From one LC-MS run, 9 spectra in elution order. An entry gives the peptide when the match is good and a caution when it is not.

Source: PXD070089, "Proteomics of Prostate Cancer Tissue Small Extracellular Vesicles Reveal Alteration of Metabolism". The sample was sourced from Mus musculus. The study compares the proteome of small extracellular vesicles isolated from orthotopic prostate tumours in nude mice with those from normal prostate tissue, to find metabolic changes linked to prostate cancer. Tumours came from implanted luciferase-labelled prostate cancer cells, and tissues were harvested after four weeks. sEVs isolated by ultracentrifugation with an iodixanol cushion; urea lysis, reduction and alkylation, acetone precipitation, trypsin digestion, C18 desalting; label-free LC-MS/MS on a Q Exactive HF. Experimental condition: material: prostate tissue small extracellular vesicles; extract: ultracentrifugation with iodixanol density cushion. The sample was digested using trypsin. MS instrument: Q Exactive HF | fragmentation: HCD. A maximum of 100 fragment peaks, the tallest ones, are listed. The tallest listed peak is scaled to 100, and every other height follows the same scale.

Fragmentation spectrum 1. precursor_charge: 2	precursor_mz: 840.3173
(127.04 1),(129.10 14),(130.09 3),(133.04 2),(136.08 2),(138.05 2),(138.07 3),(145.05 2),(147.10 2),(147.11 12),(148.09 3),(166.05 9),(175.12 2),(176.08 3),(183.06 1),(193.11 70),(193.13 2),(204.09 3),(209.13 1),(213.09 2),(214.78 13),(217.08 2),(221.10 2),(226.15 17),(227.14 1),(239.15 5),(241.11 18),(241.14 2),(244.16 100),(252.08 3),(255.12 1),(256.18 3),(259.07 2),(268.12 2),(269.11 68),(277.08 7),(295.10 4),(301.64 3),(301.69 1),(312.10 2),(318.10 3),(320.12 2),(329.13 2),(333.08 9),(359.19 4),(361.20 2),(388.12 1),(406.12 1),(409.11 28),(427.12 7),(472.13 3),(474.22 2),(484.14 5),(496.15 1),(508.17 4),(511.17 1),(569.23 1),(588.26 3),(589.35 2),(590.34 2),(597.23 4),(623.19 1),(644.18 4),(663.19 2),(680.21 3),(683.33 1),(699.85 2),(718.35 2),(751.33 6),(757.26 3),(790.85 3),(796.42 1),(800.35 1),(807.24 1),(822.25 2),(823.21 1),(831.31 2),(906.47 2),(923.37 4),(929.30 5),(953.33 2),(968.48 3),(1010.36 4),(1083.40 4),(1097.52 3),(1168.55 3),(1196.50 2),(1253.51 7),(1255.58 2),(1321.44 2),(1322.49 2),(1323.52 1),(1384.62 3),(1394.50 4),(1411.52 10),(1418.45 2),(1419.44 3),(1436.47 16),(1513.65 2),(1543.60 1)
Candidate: none found
Precursor neutral mass: 1678.620 Da

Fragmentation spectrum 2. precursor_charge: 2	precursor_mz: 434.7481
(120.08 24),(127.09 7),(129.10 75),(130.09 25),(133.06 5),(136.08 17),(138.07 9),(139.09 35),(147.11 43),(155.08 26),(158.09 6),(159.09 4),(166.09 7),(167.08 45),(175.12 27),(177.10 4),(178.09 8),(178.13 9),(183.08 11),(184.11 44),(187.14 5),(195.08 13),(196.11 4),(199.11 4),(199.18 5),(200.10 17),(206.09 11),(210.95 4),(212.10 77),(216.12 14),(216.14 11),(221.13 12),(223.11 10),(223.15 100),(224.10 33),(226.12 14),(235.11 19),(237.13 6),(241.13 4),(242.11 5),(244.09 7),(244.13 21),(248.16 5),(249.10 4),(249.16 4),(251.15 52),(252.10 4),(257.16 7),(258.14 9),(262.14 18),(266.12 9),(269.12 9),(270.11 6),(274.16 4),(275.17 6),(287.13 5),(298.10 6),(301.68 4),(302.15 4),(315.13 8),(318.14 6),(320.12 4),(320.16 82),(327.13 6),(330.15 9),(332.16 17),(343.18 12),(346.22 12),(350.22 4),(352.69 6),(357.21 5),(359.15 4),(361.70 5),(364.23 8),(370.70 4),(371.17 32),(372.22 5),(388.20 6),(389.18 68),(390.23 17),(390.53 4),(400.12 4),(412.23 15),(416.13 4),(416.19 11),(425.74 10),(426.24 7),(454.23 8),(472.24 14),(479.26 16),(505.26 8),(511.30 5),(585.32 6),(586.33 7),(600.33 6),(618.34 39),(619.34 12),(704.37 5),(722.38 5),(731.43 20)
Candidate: HILDKDK (almost certain)
PTMs: none | Elemental formula: C38H65N11O12 | Taxon: Mus musculus | Precursor neutral mass: 867.482 Da | Peptide ends: one end was not made by the enzyme
Assigned peaks:
m/z 223.15: a2
m/z 129.10: y1-H2O
m/z 251.15: b2
m/z 147.11: y1
m/z 618.34: y5
m/z 130.09: y1-NH3
m/z 244.13: y2-H2O
m/z 731.43: y6
m/z 262.14: y2
m/z 390.23: y3
m/z 479.26: b4
m/z 472.24: internal-LDKD
m/z 346.22: b3-H2O
m/z 425.74: prec-H2O++
m/z 505.26: y4
m/z 364.23: b3
m/z 426.24: prec-NH3++
m/z 600.33: y5-H2O
m/z 352.69: b6-H2O++
m/z 361.70: b6++
m/z 722.38: b6
m/z 704.37: b6-H2O
m/z 357.21: y6-H2O++
m/z 372.22: y3-H2O
m/z 359.15: internal-DKD

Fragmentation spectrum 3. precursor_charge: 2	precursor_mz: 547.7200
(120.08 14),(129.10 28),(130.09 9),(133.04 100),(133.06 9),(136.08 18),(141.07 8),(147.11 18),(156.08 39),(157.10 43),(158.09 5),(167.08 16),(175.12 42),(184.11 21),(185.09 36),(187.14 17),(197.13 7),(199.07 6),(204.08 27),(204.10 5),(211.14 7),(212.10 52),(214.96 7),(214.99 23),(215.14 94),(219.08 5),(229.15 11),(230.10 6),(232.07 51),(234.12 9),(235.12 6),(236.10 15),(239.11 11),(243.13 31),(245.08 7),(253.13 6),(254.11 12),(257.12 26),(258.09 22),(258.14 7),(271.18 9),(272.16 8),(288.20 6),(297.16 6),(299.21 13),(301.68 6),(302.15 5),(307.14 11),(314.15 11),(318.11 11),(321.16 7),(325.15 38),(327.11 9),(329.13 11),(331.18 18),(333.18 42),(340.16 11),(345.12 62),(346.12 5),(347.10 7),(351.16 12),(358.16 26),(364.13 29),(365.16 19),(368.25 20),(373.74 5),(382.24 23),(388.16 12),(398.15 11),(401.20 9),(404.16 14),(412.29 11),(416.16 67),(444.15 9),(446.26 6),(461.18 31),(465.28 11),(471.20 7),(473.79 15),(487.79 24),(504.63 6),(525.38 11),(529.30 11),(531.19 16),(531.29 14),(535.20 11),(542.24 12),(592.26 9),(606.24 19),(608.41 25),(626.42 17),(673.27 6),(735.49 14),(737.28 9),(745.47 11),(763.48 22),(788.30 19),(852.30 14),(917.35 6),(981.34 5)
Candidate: IEDMAM[Oxidation]MTH (about even) / IEDMAMM[Oxidation]TH (less likely) / LEDMAMM[Oxidation]TH (less likely)
Precursor neutral mass: 1093.425 Da
Assigned peaks (first sequence):
m/z 215.14: a2
m/z 156.08: y1
m/z 243.13: b2
m/z 358.16: b3
m/z 257.12: y2
m/z 606.24: y5
m/z 788.30: y7-CH4SO
m/z 852.30: y7
m/z 542.24: y5-CH4SO
m/z 388.16: y3
m/z 239.11: y2-H2O
m/z 535.20: y4
m/z 737.28: y6
m/z 471.20: y4-CH4SO
m/z 917.35: y8-CH4SO
m/z 673.27: y6-CH4SO
m/z 981.34: y8

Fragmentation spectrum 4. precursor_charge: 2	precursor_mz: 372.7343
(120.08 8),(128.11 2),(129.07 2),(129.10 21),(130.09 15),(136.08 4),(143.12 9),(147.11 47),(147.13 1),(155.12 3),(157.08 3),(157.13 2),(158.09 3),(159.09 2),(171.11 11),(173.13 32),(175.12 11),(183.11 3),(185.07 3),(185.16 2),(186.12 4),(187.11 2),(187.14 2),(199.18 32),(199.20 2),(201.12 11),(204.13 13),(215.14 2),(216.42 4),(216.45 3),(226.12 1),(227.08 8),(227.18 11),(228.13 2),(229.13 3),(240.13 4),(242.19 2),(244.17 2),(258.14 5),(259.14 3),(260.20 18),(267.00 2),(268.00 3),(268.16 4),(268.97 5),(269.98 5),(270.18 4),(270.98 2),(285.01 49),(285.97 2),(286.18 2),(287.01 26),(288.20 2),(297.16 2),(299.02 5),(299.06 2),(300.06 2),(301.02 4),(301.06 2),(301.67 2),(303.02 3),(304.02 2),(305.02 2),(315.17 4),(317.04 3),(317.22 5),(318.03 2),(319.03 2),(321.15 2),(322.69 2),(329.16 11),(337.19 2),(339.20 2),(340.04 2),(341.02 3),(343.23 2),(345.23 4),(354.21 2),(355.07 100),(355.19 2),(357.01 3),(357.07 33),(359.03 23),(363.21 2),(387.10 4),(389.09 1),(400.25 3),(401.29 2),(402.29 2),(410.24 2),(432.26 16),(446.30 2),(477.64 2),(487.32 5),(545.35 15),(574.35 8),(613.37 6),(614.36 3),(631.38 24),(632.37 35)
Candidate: LGSIGLGK (almost certain)
PTMs: none | Elemental formula: C33H61N9O10 | Taxon: Mus musculus | Precursor neutral mass: 743.454 Da | Peptide ends: one end was not made by the enzyme
Assigned peaks:
m/z 147.11: y1
m/z 631.38: y7
m/z 129.10: y1-H2O
m/z 130.09: y1-NH3
m/z 204.13: y2
m/z 171.11: b2
m/z 143.12: a2
m/z 574.35: y6
m/z 613.37: y7-H2O
m/z 258.14: b3
m/z 487.32: y5
m/z 317.22: y3
m/z 315.17: internal-GSIG
m/z 186.12: y2-H2O
m/z 240.13: b3-H2O
m/z 410.24: b5-H2O
m/z 228.13: internal-GLG
m/z 187.11: y2-NH3
m/z 244.17: y5++

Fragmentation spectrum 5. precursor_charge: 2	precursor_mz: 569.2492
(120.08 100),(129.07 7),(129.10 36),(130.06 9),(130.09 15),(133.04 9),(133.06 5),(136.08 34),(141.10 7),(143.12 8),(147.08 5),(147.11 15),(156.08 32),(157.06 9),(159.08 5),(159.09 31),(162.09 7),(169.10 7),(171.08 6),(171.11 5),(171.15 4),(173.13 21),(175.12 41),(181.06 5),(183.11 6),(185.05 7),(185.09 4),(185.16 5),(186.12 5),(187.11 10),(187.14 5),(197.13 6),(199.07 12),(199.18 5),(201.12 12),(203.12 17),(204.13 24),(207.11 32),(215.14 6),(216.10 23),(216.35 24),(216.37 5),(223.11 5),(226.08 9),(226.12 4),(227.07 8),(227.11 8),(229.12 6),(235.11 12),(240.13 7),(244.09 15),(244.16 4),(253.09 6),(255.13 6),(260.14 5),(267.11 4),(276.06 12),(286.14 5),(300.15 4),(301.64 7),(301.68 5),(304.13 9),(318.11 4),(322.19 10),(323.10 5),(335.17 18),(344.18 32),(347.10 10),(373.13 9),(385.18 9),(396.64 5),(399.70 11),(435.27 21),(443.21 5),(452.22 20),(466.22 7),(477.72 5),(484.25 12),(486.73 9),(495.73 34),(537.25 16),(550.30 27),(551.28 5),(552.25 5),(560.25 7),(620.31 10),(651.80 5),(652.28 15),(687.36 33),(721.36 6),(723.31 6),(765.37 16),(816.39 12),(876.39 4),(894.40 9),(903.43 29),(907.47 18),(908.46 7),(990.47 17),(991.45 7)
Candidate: NEELDAMM[Carbamidomethyl]K (more likely than not) / NEELDAM[Carbamidomethyl]MK (less likely)
Precursor neutral mass: 1136.484 Da
Assigned peaks (first sequence):
m/z 129.10: y1-H2O
m/z 216.10: a2
m/z 335.17: y2
m/z 537.25: y4
m/z 765.37: y6
m/z 244.09: b2
m/z 147.11: y1
m/z 130.09: y1-NH3
m/z 226.08: b2-H2O
m/z 373.13: b3
m/z 894.40: y7
m/z 227.07: b2-NH3
m/z 876.39: y7-H2O

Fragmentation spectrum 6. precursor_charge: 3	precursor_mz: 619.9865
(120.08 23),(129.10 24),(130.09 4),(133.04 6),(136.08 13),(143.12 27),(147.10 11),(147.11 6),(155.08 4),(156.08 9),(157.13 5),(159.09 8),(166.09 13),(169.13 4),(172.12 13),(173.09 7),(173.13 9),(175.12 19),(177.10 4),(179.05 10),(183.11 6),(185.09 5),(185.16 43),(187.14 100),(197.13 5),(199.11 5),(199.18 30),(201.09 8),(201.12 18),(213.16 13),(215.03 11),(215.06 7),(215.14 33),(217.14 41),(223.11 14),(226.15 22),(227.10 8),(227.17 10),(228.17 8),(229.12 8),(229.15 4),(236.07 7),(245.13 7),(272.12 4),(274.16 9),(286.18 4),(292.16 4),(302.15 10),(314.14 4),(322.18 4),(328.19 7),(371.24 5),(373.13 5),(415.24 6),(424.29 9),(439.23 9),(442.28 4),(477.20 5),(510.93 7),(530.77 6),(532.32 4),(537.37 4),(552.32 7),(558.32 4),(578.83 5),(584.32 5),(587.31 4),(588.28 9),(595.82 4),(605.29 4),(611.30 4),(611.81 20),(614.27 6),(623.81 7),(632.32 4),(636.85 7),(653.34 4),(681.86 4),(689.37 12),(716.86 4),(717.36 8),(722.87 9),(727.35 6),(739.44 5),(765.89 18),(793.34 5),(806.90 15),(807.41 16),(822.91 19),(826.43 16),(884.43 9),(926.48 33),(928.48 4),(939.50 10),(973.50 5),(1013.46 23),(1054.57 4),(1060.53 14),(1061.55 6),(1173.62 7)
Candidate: VIDPESYKPSGGWAPVR (more likely than not)
Precursor neutral mass: 1856.938 Da
Assigned peaks:
m/z 185.16: a2
m/z 926.48: y9
m/z 175.12: y1
m/z 765.89: y14++
m/z 136.08: imm(Y)
m/z 213.16: b2
m/z 159.09: imm(W)
m/z 717.36: y13++
m/z 328.19: b3
m/z 510.93: y14+++
m/z 371.24: y3
m/z 1054.57: y10
m/z 442.28: y4

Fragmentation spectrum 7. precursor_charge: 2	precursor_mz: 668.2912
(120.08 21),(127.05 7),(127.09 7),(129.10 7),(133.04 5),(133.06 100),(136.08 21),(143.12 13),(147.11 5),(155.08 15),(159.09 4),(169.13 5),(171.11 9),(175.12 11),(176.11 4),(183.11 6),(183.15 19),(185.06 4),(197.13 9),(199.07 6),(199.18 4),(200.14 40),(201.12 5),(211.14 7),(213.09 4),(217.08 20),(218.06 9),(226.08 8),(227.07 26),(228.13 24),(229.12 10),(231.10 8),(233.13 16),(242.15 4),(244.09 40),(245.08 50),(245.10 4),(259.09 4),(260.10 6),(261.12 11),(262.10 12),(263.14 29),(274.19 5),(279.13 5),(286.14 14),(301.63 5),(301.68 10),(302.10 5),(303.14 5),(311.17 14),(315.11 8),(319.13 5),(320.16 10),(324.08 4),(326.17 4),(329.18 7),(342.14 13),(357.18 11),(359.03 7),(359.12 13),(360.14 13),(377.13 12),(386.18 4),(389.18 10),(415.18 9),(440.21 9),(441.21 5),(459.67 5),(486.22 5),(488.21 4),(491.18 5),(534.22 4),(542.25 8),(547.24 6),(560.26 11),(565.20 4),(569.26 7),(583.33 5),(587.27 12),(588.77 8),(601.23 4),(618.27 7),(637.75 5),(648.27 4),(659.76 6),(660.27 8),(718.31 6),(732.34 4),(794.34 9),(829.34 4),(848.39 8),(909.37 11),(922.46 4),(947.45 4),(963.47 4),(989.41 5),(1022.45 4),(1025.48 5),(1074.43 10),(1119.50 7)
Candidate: NLTEEMAGLDEN (almost certain)
PTMs: none | Elemental formula: C53H86N14O24S | Precursor neutral mass: 1334.568 Da | Peptide ends: one end was not made by the enzyme
Assigned peaks:
m/z 133.06: y1
m/z 245.08: y2-NH3
m/z 244.09: y2-H2O
m/z 200.14: a2
m/z 228.13: b2
m/z 311.17: b3-H2O
m/z 286.14: internal-GLD
m/z 360.14: internal-TEE
m/z 359.12: y3-H2O
m/z 377.13: y3
m/z 262.10: y2
m/z 587.27: b5
m/z 357.18: internal-AGLD
m/z 415.18: internal-GLDE
m/z 440.21: b4-H2O
m/z 329.18: b3
m/z 569.26: b5-H2O
m/z 618.27: y6
m/z 260.10: internal-MAG
m/z 547.24: y5
m/z 718.31: b6
m/z 491.18: internal-TEEM
m/z 829.34: b8-NH3
m/z 242.15: internal-AGL

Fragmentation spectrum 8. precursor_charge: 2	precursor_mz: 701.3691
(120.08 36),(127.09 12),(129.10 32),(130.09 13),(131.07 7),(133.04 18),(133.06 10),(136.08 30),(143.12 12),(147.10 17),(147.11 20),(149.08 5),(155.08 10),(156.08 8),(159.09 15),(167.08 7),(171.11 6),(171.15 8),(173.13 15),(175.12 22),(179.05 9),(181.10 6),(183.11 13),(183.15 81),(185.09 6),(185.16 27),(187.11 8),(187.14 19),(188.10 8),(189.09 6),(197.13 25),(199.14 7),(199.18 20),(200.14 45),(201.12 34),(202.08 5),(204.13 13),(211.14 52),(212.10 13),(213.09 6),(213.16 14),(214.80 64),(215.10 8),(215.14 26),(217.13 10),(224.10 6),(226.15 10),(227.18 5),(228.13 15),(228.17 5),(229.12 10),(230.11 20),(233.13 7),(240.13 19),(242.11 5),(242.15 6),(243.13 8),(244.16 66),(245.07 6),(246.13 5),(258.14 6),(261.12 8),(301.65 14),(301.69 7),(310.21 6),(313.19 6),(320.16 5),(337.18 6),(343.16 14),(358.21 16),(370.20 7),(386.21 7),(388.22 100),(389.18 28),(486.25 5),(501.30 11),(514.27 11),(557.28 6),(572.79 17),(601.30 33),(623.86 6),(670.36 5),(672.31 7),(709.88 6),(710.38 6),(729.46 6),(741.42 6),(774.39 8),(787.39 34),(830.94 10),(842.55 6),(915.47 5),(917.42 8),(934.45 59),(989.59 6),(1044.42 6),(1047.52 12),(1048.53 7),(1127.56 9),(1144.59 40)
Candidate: GSIPIFWSQRPN (almost certain)
PTMs: none | Elemental formula: C65H96N18O17 | Taxon: Mus musculus | Precursor neutral mass: 1400.724 Da | Peptide ends: one end was not made by the enzyme
Assigned peaks:
m/z 934.45: y7
m/z 1144.59: y9
m/z 120.08: imm(F)
m/z 787.39: y6
m/z 601.30: y5
m/z 230.11: y2
m/z 240.13: b3-H2O
m/z 572.79: y9++
m/z 358.21: internal-PIF
m/z 159.09: imm(W)
m/z 212.10: y2-H2O
m/z 514.27: y4
m/z 133.06: y1
m/z 1127.56: y9-NH3
m/z 917.42: y7-NH3
m/z 386.21: y3
m/z 258.14: b3
m/z 213.09: y2-NH3
m/z 337.18: b4-H2O

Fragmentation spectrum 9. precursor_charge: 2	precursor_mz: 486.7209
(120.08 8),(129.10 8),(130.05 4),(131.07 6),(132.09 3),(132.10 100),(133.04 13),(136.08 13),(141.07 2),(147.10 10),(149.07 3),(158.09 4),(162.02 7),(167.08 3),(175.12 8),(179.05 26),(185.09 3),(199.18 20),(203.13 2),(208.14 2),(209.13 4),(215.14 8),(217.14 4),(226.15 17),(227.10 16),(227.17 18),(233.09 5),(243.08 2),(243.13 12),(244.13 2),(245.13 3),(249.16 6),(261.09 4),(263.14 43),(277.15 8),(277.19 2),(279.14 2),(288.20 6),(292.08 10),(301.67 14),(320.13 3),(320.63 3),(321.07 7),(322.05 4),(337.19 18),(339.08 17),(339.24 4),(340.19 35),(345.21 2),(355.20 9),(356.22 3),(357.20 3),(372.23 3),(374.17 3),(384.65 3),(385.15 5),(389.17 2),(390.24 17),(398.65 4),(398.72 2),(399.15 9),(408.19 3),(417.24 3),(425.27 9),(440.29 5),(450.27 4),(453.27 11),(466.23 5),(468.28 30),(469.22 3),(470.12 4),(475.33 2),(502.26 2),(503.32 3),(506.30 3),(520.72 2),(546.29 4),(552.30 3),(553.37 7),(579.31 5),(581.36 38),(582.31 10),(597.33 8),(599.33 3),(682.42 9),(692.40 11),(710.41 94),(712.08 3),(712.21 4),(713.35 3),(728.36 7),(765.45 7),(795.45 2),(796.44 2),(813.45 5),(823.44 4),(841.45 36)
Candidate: LIYIMC[Carbamidomethyl]C[Carbamidomethyl] (more likely than not)
Precursor neutral mass: 971.427 Da
Assigned peaks:
m/z 179.05: y1
m/z 199.18: a2
m/z 227.17: b2
m/z 390.24: b3
m/z 339.08: y2
m/z 136.08: imm(Y)
m/z 133.04: imm(C(cam))
m/z 321.07: y2-H2O
m/z 470.12: y3
m/z 372.23: b3-H2O
m/z 503.32: b4
m/z 475.33: a4